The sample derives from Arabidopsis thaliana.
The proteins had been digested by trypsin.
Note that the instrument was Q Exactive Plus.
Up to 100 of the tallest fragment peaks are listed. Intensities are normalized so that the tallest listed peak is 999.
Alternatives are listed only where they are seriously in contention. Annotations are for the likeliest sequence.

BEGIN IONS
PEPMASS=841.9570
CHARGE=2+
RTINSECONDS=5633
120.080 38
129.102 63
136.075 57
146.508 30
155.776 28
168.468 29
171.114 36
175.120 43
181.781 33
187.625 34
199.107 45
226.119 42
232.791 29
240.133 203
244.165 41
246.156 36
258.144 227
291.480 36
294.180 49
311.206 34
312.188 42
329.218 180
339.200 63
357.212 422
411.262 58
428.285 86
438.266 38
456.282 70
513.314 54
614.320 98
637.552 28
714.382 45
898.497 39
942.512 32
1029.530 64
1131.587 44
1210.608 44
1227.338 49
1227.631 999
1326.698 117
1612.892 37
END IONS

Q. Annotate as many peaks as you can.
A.
y1 +R: 175.120
y4 +PQL: 513.314
y6 +NS: 714.382
y9 +SVE: 1029.530
y11 +PT: 1227.631
y11 2+: 614.320
y12 +V: 1326.698
b3 +GSL: 258.144
b4 +V: 357.212
b5 +V: 456.282
y11-NH3: 1210.608
b3-H2O: 240.133
b4-H2O: 339.200
b5-H2O: 438.266
a4: 329.218
a5: 428.285
PT-CO internal: 171.114
PT internal: 199.107
PQ internal: 226.119

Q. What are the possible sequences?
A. GSLVVPTSVENSPQLR
Assignment confidence: 99%
Other contenders: none in contention

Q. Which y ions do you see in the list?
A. y1, y4, y6, y9, y11 and y12.

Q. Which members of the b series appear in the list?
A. b3, b4 and b5.

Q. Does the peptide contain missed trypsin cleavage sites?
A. Missed cleavages: none.